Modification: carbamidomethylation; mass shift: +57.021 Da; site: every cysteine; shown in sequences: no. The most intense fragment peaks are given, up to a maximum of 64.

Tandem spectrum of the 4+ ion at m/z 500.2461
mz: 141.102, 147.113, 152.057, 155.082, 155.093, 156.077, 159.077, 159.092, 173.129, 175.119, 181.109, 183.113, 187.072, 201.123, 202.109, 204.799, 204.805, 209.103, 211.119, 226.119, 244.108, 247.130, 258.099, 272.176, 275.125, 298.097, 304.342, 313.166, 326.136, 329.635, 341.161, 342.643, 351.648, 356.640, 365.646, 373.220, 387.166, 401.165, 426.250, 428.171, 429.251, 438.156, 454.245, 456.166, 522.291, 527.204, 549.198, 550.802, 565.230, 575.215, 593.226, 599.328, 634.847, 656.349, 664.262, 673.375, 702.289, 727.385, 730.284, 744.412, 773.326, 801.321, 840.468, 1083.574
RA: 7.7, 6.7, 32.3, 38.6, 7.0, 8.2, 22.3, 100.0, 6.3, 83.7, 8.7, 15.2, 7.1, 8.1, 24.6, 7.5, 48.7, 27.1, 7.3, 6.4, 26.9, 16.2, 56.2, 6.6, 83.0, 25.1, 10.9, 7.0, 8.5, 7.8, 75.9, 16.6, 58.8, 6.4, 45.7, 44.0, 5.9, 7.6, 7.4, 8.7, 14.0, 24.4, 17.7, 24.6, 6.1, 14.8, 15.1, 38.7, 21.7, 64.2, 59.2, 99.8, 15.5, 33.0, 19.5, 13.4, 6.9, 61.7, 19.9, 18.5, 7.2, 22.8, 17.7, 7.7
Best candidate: HHCGTHAPGWLAGSRPTR
Confidence in the match: 0.99
Precursor error: +0.1 ppm
Matched intensity: 72%
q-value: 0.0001
Measured neutral mass: 1996.955 Da
Residues the ladder does not order: C3-T5, G13-R15, P16-T17
Assigned peaks:
| m/z | ion |
|---|---|
| 159.092 | Imm-W |
| 599.328 | y11 2+ |
| 175.119 | y1 |
| 275.125 | b2 |
| 341.161 | PGW internal |
| 575.215 | b5-H2O |
| 727.385 | y7-NH3 |
| 593.226 | b5 |
| 365.646 | b6 2+ |
| 373.220 | y3 |
| 550.802 | y10 2+ |
| 155.082 | PG internal |
| 656.349 | y6-NH3 |
| 209.103 | HA internal |
| 244.108 | GW internal |
| 298.097 | HC internal |
| 456.166 | HCGT internal |
| 801.321 | b7 |
| 159.077 | GT internal |
| 565.230 | a5 |
| 730.284 | b6 |
| 744.412 | y7 |
| 454.245 | PGWL internal |
| 840.468 | y8-NH3 |
| 247.130 | a2 |
| 634.847 | y12 2+ |
| 429.251 | y8 2+ |
| 673.375 | y6 |
| 181.109 | HA-CO internal |
| 1083.574 | y10-NH3 |
| 401.165 | b7 2+ |
| 773.326 | a7 |
| 702.289 | a6 |
| 356.640 | b6-H2O 2+ |
| 226.119 | APG internal |
| 522.291 | y9 2+ |

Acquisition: The digesting enzyme was trypsin. Spectrometer: Q Exactive.